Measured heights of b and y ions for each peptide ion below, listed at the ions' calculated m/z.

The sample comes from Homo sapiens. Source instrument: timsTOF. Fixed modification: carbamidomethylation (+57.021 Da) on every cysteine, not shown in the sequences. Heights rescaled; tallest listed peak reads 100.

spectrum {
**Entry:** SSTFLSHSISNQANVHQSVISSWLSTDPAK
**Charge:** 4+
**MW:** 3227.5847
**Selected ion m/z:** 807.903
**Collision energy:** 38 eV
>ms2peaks
315.203/76% y3,
502.756/100% y9 2+,
531.277/92% y5,
618.309/58% y6,
731.393/48% y7,
847.394/72% b8,
855.913/77% b16 2+,
917.473/59% y8,
1004.505/57% y9,
1012.993/64% b19 2+,
1047.510/12% b10,
1069.535/37% b20 2+,
1091.537/42% y10,
1191.606/77% y22 2+,
1390.721/27% y13
}

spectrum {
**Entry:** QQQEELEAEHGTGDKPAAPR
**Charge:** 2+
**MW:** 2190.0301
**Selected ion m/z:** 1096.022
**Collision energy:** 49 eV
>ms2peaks
511.299/92% y5,
639.394/88% y6,
754.421/32% y7,
811.442/43% y8,
885.395/44% b7,
912.490/51% y9,
956.432/33% b8,
969.511/100% y10,
1085.475/28% b9,
1106.570/97% y11
}

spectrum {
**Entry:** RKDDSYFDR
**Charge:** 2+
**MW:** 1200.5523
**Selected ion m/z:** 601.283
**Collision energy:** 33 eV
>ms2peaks
400.230/34% b3,
515.257/25% b4,
600.278/20% y4,
602.289/100% b5,
687.310/26% y5,
765.353/38% b6,
802.337/25% y6,
912.421/26% b7,
1027.448/19% b8,
1045.458/26% y8
}

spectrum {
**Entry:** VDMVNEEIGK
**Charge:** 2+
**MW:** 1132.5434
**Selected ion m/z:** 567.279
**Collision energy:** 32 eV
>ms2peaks
317.218/71% y3,
346.143/39% b3,
446.261/56% y4,
575.304/79% y5,
688.297/45% b6,
689.346/33% y6,
788.415/93% y7,
919.455/100% y8,
1034.482/19% y9
}

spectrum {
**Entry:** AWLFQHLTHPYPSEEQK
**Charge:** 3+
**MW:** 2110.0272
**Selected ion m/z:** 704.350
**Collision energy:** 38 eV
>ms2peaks
258.124/100% b2,
267.132/53% y4 2+,
275.171/36% y2,
371.208/47% b3,
440.706/72% y7 2+,
489.232/56% y8 2+,
533.257/56% y4,
557.762/40% y9 2+,
567.796/97% b9 2+,
620.289/26% y5,
717.341/73% y6,
733.357/61% y12 2+,
746.380/19% b12 2+,
783.394/32% b6,
797.386/16% y13 2+,
870.921/32% y14 2+,
880.405/36% y7,
896.478/24% b7,
918.939/79% b15 2+,
927.463/46% y15 2+,
977.457/34% y8,
997.525/61% b8,
1114.516/46% y9,
1215.564/42% y10,
1328.648/38% y11
}

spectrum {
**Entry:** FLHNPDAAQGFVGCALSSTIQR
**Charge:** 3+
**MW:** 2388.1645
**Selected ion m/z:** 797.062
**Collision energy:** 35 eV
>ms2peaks
303.178/39% y2,
398.219/79% b3,
416.262/41% y3,
497.741/51% b9 2+,
512.262/34% b4,
517.309/44% y4,
518.266/33% y9 2+,
526.251/76% b10 2+,
596.311/34% y11 2+,
599.786/55% b11 2+,
604.341/40% y5,
649.320/35% b12 2+,
669.845/40% y12 2+,
677.831/41% b13 2+,
691.373/93% y6,
724.341/26% b6,
757.846/32% b14 2+,
762.385/34% y14 2+,
793.364/13% b15 2+,
795.378/22% b7,
797.904/49% y15 2+,
804.457/100% y7,
849.906/41% b16 2+,
866.416/33% b8,
875.495/24% y8,
893.422/45% b17 2+,
939.462/15% y18 2+,
994.474/30% b9,
996.484/16% y19 2+,
1035.525/4% y9,
1051.496/23% b10,
1065.013/27% y20 2+,
1092.547/69% y10,
1191.615/26% y11,
1198.564/26% b11,
1297.632/14% b12,
1338.683/4% y12,
1354.654/23% b13
}

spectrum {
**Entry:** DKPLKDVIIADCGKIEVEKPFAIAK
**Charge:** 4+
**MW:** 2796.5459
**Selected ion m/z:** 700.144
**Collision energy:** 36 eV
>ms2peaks
323.700/46% y6 2+,
402.271/32% y4,
454.266/46% b4,
455.274/37% b8 2+,
501.803/36% y9 2+,
566.324/22% y10 2+,
582.361/50% b5,
604.848/60% b11 2+,
622.866/70% y11 2+,
646.392/34% y6,
697.388/66% b6,
713.374/94% b13 2+,
774.487/31% y7,
795.440/53% y14 2+,
796.456/25% b7,
852.953/60% y15 2+,
888.472/66% y16 2+,
903.530/52% y8,
909.540/48% b8,
945.014/61% y17 2+,
948.019/40% b17 2+,
1001.556/74% y18 2+,
1002.598/100% y9,
1012.540/47% b18 2+,
1022.624/56% b9,
1131.641/9% y10,
1244.725/19% y11,
1372.820/37% y12
}

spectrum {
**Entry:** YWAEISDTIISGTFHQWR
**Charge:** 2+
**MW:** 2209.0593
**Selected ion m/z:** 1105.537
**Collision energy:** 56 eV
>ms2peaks
350.150/100% b2,
361.198/30% y2,
421.187/67% b3,
550.230/46% b4,
626.316/61% y4,
663.314/75% b5,
750.346/61% b6,
773.384/91% y5,
874.432/29% y6,
931.453/92% y7,
966.420/44% b8,
1018.485/59% y8,
1079.504/63% b9,
1131.569/72% y9,
1244.653/22% y10,
1345.701/37% y11,
1460.728/26% y12
}

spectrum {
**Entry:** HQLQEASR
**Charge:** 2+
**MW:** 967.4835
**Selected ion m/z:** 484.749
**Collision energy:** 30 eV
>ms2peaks
262.151/24% y2,
266.125/33% b2,
333.188/32% y3,
462.231/26% y4,
507.267/27% b4,
590.289/51% y5,
636.310/14% b5,
703.373/100% y6,
794.379/33% b7,
831.432/77% y7
}

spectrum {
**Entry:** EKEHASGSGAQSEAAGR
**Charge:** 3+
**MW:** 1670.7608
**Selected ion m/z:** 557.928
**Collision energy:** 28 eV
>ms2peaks
303.178/25% y3,
359.678/61% y7 2+,
374.215/17% y4,
395.196/35% y8 2+,
477.717/36% b10 2+,
503.257/24% y5,
524.246/15% b4,
541.747/27% b11 2+,
585.263/20% b12 2+,
590.289/100% y6,
595.283/25% b5,
682.315/25% b6,
718.348/10% y7,
739.337/14% b7,
789.385/18% y8,
883.390/15% b9,
933.438/21% y10,
954.428/20% b10,
1082.486/13% b11
}

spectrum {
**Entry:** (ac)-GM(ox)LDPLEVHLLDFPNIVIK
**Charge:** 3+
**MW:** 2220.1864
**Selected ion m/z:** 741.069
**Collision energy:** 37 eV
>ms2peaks
359.265/69% y3,
473.274/27% y8 2+,
654.887/91% y11 2+,
683.445/65% y6,
704.422/95% y12 2+,
768.943/97% y13 2+,
818.408/85% b14 2+,
825.485/56% y14 2+,
830.513/64% y7,
874.011/100% y15 2+,
945.540/49% y8,
988.067/61% y17 2+,
1058.625/31% y9,
1171.708/32% y10
}

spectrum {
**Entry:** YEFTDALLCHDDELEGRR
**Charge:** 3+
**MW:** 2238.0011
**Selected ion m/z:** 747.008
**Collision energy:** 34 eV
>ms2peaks
293.113/30% b2,
380.209/21% y6 2+,
388.242/34% y3,
440.182/30% b3,
495.236/46% y8 2+,
630.368/11% y5,
643.781/100% y10 2+,
656.256/24% b5,
700.323/47% y11 2+,
792.383/43% y13 2+,
840.377/46% b7,
849.897/26% y14 2+,
874.438/24% y7,
900.421/32% y15 2+,
973.955/90% y16 2+,
1032.952/29% b17 2+,
1038.476/25% y17 2+,
1126.524/11% y9,
1286.554/31% y10
}